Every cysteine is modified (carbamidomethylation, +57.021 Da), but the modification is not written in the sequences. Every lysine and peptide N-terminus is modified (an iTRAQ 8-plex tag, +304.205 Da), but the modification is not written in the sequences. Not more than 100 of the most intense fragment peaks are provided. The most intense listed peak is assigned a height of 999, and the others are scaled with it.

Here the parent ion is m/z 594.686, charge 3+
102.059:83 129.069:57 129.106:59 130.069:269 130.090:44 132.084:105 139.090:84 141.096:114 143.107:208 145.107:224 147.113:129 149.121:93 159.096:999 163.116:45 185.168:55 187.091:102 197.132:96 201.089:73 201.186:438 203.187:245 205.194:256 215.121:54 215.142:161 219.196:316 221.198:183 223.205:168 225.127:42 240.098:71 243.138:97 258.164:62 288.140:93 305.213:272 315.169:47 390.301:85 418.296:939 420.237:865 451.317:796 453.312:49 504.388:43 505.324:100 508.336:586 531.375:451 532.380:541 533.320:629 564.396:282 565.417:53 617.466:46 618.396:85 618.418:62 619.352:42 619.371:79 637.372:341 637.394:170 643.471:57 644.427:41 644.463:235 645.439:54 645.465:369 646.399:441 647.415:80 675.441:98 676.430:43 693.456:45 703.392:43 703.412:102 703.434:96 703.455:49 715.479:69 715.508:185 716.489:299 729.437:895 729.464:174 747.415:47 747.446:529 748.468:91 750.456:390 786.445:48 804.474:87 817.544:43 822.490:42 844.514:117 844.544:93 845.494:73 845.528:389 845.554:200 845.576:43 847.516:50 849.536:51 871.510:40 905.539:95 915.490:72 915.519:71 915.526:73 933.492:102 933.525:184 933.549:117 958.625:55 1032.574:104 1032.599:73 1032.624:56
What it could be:
1. DLLTWVLEGK, 99%
Theoretical neutral mass: 1781.0548 Da | Bond coverage: 9 of 9 | From protein: Prostaglandin reductase 1 (PTGR1, A0ABI7WG65) | Organism: Felis catus | Observed mass: 1781.036 Da
Assigned peaks:
- b1, 420.237
- y1, 451.317
- a2, 505.324
- y2, 508.336
- b2, 533.320
- a3, 618.418
- y3-H2O, 619.371
- y3, 637.372
- b3, 646.399
- b4-H2O, 729.437
- b4, 747.446
- y4, 750.456
- y5, 849.536
- a5, 905.539
- b5-H2O, 915.526
- b5, 933.525
- b6, 1032.599

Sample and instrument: The analysed material came from Felis catus. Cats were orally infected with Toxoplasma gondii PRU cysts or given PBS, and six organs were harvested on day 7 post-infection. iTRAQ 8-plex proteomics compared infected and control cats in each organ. Sample details: time: 7 days post-infection. Cleavage enzyme: trypsin. Data were collected on TripleTOF 5600.